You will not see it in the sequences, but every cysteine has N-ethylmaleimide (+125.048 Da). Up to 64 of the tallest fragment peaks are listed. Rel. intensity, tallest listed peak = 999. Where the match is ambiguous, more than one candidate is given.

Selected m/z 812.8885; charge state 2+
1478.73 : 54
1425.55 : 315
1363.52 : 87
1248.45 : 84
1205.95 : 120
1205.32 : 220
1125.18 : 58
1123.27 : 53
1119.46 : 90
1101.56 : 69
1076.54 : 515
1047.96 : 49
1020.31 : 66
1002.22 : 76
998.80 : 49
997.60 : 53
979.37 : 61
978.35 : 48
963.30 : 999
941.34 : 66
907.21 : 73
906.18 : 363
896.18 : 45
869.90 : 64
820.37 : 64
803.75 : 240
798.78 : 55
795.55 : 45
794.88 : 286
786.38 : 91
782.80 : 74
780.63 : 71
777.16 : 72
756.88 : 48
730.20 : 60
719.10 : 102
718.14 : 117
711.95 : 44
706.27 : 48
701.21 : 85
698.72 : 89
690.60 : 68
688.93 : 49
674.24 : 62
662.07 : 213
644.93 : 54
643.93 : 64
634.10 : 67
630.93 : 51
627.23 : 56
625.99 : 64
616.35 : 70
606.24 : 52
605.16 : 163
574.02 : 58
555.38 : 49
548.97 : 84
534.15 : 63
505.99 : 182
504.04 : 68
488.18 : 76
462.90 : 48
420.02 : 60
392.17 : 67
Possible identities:
- AQGYEIGTSLVEDDK (0.99)
Molecular formula: C69H109N17O28 | Calculated mass: 1623.7628 Da | Precursor mass error: -0.2 ppm | Intensity explained: 62% | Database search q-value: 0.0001 | Measured neutral mass: 1623.762 Da | Residues the ladder does not order: G3-Y4, D14-K15
Fragment assignments:
1478.73 : 54 "unassigned"
1425.55 : 315 "y13"
1363.52 : 87 "b13"
1248.45 : 84 "b12"
1205.95 : 120 "unassigned"
1205.32 : 220 "y11"
1125.18 : 58 "unassigned"
1123.27 : 53 "unassigned"
1119.46 : 90 "b11"
1101.56 : 69 "unassigned"
1076.54 : 515 "y10"
1047.96 : 49 "unassigned"
1020.31 : 66 "b10"
1002.22 : 76 "b10-H2O"
998.80 : 49 "unassigned"
997.60 : 53 "unassigned"
979.37 : 61 "unassigned"
978.35 : 48 "unassigned"
963.30 : 999 "y9"
941.34 : 66 "unassigned"
907.21 : 73 "unassigned"
906.18 : 363 "y8"
896.18 : 45 "unassigned"
869.90 : 64 "unassigned"
820.37 : 64 "b8"
803.75 : 240 "parent-H2O^2"
798.78 : 55 "unassigned"
795.55 : 45 "unassigned"
794.88 : 286 "unassigned"
786.38 : 91 "unassigned"
782.80 : 74 "unassigned"
780.63 : 71 "unassigned"
777.16 : 72 "y14^2"
756.88 : 48 "unassigned"
730.20 : 60 "unassigned"
719.10 : 102 "unassigned"
718.14 : 117 "y6"
711.95 : 44 "unassigned"
706.27 : 48 "unassigned"
701.21 : 85 "b7-H2O or y6-NH3"
698.72 : 89 "unassigned"
690.60 : 68 "unassigned"
688.93 : 49 "unassigned"
674.24 : 62 "unassigned"
662.07 : 213 "b6"
644.93 : 54 "unassigned"
643.93 : 64 "unassigned"
634.10 : 67 "a6"
630.93 : 51 "unassigned"
627.23 : 56 "unassigned"
625.99 : 64 "unassigned"
616.35 : 70 "unassigned"
606.24 : 52 "y5 13C"
605.16 : 163 "y5"
574.02 : 58 "unassigned"
555.38 : 49 "unassigned"
548.97 : 84 "b5"
534.15 : 63 "unassigned"
505.99 : 182 "y4"
504.04 : 68 "unassigned"
488.18 : 76 "y4-H2O"
462.90 : 48 "unassigned"
420.02 : 60 "b4"
392.17 : 67 "a4"

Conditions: Proteins were cut into peptides with trypsin. Instrument and fragmentation method: Orbitrap Fusion Lumos, CID. Expect fragment mass errors of up to 0.5 m/z.